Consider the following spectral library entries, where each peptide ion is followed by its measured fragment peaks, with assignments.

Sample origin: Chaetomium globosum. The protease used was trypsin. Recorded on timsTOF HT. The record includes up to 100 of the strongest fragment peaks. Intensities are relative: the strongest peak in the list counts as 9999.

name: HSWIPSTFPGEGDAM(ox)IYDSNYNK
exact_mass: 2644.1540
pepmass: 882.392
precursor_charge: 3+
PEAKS
226.097[1100]
261.124[625] = y4-NH3 2+
284.124[509] = int PGE
318.505[614]
383.692[951]
387.692[1029]
424.220[1167] = y3
432.183[973]
456.165[1399]
456.551[896]
457.178[796]
469.734[382] = b8-H2O 2+
496.271[907] = a4
499.211[630]
524.230[1200]
524.260[9999] = b4
538.265[547] = y4
540.278[354]
556.272[1311]
582.254[1477] = y9 2+
582.295[382]
590.353[442]
606.301[752]
615.243[365]
618.273[774]
668.277[547]
674.217[984]
674.255[426]
675.247[382]
675.293[1659] = y11 2+
676.794[531]
691.340[503]
708.341[442] = b6
717.325[719]
740.327[2986] = y6
741.321[1825]
741.838[498] = b14 2+
742.358[464]
742.841[603]
769.330[652]
776.312[575]
791.398[559] = b7-H2O
792.385[370]
809.392[1554] = b7
815.355[1084] = b15 2+
815.848[1344]
822.311[603]
827.345[359]
836.348[597] = y15-H2O 2+
836.864[2113]
837.838[520]
845.357[7065] = y15 2+
846.104[476]
854.396[559]
861.059[791] = prec-CH4SO 3+
861.113[1239]
869.358[1289]
872.396[3103]
876.401[951] = prec-H2O 3+
877.041[1327]
877.246[1261]
886.365[719] = y7-NH3
894.429[564]
903.378[3220] = y7
905.364[464]
918.882[630] = y16 2+
933.607[857]
936.763[1006]
937.121[874]
938.448[1775] = b8-H2O
956.466[5385] = b8
964.429[691]
974.387[575]
999.425[1017] = y8-NH3
1000.158[476]
1016.485[907] = y8
1017.471[630]
1029.955[1267]
1054.458[426] = b19 2+
1061.461[990] = y19 2+
1062.466[2212]
1065.412[404]
1086.021[641]
1106.418[724]
1110.569[415]
1118.011[946] = y20 2+
1124.855[487]
1164.506[437]
1170.016[592]
1192.408[708]
1193.497[370]
1221.504[592]
1222.039[431]
1231.023[553]
1240.578[625]
1241.515[409] = b22-NH3 2+
1350.585[686]
1391.600[824]
1407.616[470]
1689.711[686] = y15
Chance of being right: 98%